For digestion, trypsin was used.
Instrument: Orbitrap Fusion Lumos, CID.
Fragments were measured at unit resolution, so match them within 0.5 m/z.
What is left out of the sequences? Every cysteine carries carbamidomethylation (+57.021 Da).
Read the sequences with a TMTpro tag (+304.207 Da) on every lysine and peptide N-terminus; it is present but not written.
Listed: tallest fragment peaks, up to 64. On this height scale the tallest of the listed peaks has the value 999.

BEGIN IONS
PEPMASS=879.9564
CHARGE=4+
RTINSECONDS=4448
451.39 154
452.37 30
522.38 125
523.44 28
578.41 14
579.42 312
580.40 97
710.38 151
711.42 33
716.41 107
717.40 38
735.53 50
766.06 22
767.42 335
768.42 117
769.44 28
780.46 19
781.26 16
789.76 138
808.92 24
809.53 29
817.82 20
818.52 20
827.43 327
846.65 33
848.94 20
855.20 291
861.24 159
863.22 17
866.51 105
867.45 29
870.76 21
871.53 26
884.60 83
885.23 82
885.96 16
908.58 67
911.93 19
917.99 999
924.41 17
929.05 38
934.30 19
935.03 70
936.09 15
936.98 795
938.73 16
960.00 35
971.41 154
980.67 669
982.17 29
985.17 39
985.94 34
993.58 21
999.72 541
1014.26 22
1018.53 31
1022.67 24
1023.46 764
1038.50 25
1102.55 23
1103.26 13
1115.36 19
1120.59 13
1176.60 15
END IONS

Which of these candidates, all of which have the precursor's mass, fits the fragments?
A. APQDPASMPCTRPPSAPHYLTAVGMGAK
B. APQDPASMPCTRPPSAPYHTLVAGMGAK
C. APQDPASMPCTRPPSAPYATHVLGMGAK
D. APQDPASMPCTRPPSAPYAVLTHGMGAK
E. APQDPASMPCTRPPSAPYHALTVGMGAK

Answer: A, APQDPASMPCTRPPSAPHYLTAVGMGAK. b and y ions matched to peaks: 20 for A, 18 for B, 17 for C, 17 for D and 18 for E.

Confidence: 99%
Identified fragments:
  767.42 y5
  827.43 b20+++
  579.42 y3
  451.39 y1
  971.41 b7
  710.38 y4
  789.76 b19+++
  522.38 y2
  768.42 y5 isotope
  716.41 b4
  866.51 y6
  580.40 y3 isotope
  884.60 b6
  985.17 b16++
  717.40 b4 isotope
  711.42 y4 isotope
  452.37 y1 isotope
  523.44 y2 isotope
  1038.50 y8
  808.92 b12++
  1102.55 b8